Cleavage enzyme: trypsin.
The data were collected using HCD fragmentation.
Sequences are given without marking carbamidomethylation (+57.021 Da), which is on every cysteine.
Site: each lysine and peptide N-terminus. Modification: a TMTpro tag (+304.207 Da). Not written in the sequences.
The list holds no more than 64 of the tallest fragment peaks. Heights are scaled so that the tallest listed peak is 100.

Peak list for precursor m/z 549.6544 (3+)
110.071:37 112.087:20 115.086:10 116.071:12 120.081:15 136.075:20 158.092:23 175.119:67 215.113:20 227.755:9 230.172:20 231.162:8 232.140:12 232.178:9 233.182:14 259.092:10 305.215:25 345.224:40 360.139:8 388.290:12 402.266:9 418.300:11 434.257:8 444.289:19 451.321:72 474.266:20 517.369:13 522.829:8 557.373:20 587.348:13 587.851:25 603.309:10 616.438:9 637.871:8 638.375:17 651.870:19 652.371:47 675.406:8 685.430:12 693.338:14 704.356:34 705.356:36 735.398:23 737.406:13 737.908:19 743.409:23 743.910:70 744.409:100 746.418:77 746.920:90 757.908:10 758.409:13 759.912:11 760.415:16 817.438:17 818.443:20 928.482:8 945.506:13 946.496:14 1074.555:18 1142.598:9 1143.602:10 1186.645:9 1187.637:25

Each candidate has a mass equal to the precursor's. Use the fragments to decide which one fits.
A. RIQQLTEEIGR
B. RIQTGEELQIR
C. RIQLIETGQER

A.

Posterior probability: 99%
Matched peaks: 112.087 -> Imm-R-NH3, 158.092 -> y(1)-NH3, 175.119 -> y(1), 215.113 -> y(2)-NH3, 231.162 -> b(1)²⁺, 232.140 -> y(2), 305.215 -> whole tag, 345.224 -> y(3), 360.139 -> internal TEE, 474.266 -> y(4), 522.829 -> b(6)²⁺, 557.373 -> b(2)-NH3, 587.348 -> b(7)²⁺, 603.309 -> y(5), 651.870 -> b(8)²⁺, 685.430 -> b(3)-NH3, 704.356 -> y(6), 817.438 -> y(7), 945.506 -> y(8), 1186.645 -> y(10)